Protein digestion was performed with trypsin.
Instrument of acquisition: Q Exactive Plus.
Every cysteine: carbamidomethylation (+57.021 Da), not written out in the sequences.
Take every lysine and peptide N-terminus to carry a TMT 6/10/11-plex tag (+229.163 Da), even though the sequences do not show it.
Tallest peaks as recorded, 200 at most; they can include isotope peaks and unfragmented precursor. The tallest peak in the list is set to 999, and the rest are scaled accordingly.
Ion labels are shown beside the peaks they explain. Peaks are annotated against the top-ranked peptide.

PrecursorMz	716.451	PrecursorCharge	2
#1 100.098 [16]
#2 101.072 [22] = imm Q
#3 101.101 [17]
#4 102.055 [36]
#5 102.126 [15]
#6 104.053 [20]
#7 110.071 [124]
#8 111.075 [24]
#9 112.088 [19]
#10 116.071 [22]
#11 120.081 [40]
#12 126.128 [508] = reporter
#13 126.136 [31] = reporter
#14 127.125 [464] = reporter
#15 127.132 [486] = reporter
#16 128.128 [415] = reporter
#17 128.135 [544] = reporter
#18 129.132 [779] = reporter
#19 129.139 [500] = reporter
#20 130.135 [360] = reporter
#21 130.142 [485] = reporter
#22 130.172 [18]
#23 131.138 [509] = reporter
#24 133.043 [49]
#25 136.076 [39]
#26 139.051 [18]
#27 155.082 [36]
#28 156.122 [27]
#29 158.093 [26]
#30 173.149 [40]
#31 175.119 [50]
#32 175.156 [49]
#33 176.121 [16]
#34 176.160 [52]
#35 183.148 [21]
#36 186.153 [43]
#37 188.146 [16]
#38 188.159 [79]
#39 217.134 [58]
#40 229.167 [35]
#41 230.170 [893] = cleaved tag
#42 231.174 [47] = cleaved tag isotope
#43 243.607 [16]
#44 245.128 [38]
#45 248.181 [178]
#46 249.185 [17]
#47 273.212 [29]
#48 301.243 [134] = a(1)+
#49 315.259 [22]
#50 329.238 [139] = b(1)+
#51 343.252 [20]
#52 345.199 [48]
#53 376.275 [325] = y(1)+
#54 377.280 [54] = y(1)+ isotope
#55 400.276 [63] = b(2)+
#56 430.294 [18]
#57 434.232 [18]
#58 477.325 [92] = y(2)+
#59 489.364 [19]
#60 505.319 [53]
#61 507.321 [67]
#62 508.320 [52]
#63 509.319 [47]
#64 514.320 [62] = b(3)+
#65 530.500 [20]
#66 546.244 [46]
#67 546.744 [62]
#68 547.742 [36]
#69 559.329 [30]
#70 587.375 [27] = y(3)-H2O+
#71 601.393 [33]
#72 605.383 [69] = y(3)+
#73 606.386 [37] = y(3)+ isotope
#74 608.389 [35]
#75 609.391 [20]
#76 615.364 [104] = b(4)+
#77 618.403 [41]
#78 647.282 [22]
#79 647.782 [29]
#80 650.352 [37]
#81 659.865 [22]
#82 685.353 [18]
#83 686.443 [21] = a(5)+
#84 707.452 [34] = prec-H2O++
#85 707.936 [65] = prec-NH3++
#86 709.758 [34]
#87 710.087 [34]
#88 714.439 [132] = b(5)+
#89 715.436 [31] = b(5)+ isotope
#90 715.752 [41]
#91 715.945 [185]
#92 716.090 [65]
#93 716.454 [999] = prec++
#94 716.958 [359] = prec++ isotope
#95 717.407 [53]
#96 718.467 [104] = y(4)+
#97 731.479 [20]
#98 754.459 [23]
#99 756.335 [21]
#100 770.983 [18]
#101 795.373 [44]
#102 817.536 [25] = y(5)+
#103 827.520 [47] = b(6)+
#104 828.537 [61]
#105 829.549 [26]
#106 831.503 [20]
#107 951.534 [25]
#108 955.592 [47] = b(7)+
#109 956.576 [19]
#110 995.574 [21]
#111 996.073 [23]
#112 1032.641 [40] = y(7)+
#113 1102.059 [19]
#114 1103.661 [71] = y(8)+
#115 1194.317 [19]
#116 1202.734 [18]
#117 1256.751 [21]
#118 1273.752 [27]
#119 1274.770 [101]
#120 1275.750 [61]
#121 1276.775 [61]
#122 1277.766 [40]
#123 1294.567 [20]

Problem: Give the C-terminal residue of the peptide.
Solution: Lysine [K].

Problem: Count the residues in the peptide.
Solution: 9 amino acid residues.

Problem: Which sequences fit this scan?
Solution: VANTVIQTK (secure)